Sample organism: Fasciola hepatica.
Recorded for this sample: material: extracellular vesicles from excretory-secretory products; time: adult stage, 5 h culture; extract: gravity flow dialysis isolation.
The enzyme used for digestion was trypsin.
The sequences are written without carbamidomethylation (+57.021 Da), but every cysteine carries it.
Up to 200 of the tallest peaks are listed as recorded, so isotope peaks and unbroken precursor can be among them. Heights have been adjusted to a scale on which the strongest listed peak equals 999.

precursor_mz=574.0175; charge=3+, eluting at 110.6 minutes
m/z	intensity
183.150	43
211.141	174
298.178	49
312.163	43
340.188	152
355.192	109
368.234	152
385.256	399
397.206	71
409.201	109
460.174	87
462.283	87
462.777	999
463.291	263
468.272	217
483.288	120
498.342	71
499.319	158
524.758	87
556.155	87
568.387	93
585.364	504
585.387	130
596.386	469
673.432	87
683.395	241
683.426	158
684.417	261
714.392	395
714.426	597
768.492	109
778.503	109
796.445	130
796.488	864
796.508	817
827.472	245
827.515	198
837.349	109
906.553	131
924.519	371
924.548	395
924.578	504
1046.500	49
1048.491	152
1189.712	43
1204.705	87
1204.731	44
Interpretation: SLKPISGIPLESIPLR, highly likely
Modified residues: none; Mass error: +0.7 ppm; Matched intensity: 48%; Backbone bonds with an ion: 7 of 15; Organism: Fasciola hepatica
Labelled peaks: {"183.150": "internal-PI-28", "211.141": "internal-PI", "298.178": "internal-PIS", "340.188": "internal-PLE", "368.234": "y3-17", "385.256": "y3", "462.777": "y8(2+)", "498.342": "y4", "585.364": "y5", "683.395": "b7", "714.426": "y6", "768.492": "a8", "796.488": "b8", "827.515": "y7", "906.553": "y8-18", "924.548": "y8", "1204.705": "b12-18"}